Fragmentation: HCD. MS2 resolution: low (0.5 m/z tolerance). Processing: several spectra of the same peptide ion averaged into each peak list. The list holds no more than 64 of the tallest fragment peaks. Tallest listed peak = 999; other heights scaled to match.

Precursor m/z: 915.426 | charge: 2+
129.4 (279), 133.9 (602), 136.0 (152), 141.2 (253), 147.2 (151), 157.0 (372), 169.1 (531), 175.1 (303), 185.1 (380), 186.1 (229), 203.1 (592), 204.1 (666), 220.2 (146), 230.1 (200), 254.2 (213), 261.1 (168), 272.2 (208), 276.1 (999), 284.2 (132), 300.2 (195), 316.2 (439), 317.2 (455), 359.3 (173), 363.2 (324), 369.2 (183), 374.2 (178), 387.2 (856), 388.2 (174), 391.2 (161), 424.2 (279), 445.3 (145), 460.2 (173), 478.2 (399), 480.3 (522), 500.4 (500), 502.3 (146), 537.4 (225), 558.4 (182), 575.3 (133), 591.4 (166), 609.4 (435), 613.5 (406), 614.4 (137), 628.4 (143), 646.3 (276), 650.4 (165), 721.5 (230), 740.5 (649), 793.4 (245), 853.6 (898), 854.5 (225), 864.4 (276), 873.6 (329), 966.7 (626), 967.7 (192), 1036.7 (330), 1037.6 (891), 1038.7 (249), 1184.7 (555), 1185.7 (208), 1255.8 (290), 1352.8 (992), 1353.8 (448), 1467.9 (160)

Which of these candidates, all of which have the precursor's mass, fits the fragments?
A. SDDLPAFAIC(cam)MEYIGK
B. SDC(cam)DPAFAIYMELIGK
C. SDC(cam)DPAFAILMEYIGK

Answer: C, SDC(cam)DPAFAILMEYIGK. Ion matches (b and y): 7 for A, 18 for B and 21 for C.

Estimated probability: 99%
Fragment annotation: 147.2 = y1+ +K; 204.1 = y2+ +G; 317.2 = y3+ +I; 480.3 = y4+ +Y; 609.4 = y5+ +E; 740.5 = y6+ +M; 853.6 = y7+ +L; 966.7 = y8+ +I; 1037.6 = y9+ +A; 1184.7 = y10+ +F; 1255.8 = y11+ +A; 1352.8 = y12+ +P; 1467.9 = y13+ +D; 203.1 = b2+ +SD; 363.2 = b3+ +C(cam); 478.2 = b4+ +D; 575.3 = b5+ +P; 646.3 = b6+ +A; 793.4 = b7+ +F; 864.4 = b8+ +A; 300.2 = y3-NH3+; 591.4 = y5-H2O+; 185.1 = b2-H2O+; 460.2 = b4-H2O+; 175.1 = a2+; 628.4 = y11++ or b6-H2O+; 136.0 = imm Y; 854.5 = y7+ isotope; 967.7 = y8+ isotope; 1038.7 = y9+ isotope; 1185.7 = y10+ isotope; 1353.8 = y12+ isotope